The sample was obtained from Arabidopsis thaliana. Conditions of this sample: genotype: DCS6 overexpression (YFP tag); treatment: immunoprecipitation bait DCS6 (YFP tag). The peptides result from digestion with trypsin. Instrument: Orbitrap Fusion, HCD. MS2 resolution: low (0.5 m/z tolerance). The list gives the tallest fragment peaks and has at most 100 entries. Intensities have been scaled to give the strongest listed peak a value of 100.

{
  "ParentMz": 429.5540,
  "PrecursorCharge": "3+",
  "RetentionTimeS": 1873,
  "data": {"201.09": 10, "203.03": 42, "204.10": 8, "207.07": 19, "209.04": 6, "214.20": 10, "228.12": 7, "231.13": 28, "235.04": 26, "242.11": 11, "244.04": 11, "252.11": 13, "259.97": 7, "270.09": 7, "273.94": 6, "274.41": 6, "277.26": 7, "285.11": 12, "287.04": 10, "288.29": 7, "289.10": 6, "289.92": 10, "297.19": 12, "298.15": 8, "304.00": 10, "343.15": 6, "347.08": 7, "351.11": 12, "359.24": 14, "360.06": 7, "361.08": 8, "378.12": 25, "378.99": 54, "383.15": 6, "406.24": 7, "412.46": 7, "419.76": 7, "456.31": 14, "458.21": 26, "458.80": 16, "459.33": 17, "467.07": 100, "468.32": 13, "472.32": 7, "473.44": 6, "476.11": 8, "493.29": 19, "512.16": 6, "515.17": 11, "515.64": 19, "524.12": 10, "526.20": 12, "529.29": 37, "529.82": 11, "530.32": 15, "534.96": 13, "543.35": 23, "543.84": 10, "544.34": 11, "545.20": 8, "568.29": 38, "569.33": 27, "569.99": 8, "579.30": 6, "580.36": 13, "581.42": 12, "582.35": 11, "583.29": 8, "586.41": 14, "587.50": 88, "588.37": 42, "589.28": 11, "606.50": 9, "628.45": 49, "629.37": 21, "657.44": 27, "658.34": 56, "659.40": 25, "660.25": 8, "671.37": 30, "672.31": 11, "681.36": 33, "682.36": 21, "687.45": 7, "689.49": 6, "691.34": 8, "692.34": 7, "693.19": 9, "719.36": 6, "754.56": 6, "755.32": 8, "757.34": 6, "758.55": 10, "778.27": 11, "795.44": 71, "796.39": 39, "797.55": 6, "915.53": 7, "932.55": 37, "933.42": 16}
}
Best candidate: LSGPHNITYER, near certain
PTMs: none
Molecular formula: C56H87N17O18
Calculated monoisotopic mass: 1285.6415 Da
Intensity explained: 26%
Cleavages seen: 6 of 10
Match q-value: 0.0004
Order taken from the database: G3-P4, T8-R11
Peak labels:
y_4 568.29
y_5 +I 681.36
y_6 +N 795.44
y_7 +H 932.55
y_9^2 +GP 543.84
y_10^2 +S 587.50
b_2 +LS 201.09
b_7 719.36
y_7^2 or y_3 467.07
y_6 13C 796.39
y_7 13C 933.42